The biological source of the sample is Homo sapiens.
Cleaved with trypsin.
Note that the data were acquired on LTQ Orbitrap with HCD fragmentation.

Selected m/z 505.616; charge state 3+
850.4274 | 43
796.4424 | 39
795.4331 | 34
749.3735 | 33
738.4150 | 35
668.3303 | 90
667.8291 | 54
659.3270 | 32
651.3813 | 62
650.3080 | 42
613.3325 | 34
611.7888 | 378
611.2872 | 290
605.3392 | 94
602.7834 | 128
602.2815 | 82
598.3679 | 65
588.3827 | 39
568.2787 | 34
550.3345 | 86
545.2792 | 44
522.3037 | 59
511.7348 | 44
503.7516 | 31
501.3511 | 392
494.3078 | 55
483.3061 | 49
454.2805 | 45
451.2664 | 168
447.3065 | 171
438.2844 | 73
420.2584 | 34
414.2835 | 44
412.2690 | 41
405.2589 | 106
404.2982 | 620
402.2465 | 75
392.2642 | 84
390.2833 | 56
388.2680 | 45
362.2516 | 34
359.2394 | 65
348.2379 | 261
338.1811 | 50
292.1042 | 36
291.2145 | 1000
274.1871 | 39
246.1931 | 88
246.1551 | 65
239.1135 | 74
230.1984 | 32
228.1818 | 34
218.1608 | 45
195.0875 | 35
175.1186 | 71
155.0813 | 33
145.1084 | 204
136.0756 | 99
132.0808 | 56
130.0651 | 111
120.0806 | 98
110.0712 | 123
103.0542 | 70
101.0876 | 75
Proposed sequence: [iTRAQ4plex]-TIYTPGSTVLYR
P(correct): 90%
Lower-ranked matches: none in contention
Molecular formula: C67[13C]3H111N16[15N]O20
Measured neutral mass: 1513.826 Da
Labelled peaks:
850.4274 | 43 = unknown
796.4424 | 39 = unknown
795.4331 | 34 = y7
749.3735 | 33 = unknown
738.4150 | 35 = y6
668.3303 | 90 = unknown
667.8291 | 54 = unknown
659.3270 | 32 = unknown
651.3813 | 62 = y5
650.3080 | 42 = unknown
613.3325 | 34 = unknown
611.7888 | 378 = unknown
611.2872 | 290 = unknown
605.3392 | 94 = b4-H2O
602.7834 | 128 = unknown
602.2815 | 82 = unknown
598.3679 | 65 = unknown
588.3827 | 39 = unknown
568.2787 | 34 = unknown
550.3345 | 86 = y4
545.2792 | 44 = unknown
522.3037 | 59 = b3
511.7348 | 44 = unknown
503.7516 | 31 = unknown
501.3511 | 392 = unknown
494.3078 | 55 = a3
483.3061 | 49 = unknown
454.2805 | 45 = unknown
451.2664 | 168 = y3
447.3065 | 171 = unknown
438.2844 | 73 = unknown
420.2584 | 34 = unknown
414.2835 | 44 = unknown
412.2690 | 41 = unknown
405.2589 | 106 = unknown
404.2982 | 620 = unknown
402.2465 | 75 = unknown
392.2642 | 84 = unknown
390.2833 | 56 = unknown
388.2680 | 45 = unknown
362.2516 | 34 = unknown
359.2394 | 65 = b2
348.2379 | 261 = unknown
338.1811 | 50 = y2
292.1042 | 36 = unknown
291.2145 | 1000 = unknown
274.1871 | 39 = unknown
246.1931 | 88 = unknown
246.1551 | 65 = b1
239.1135 | 74 = unknown
230.1984 | 32 = unknown
228.1818 | 34 = unknown
218.1608 | 45 = a1
195.0875 | 35 = unknown
175.1186 | 71 = y1
155.0813 | 33 = unknown
145.1084 | 204 = tag ion
136.0756 | 99 = imm Y
132.0808 | 56 = unknown
130.0651 | 111 = unknown
120.0806 | 98 = unknown
110.0712 | 123 = unknown
103.0542 | 70 = unknown
101.0876 | 75 = unknown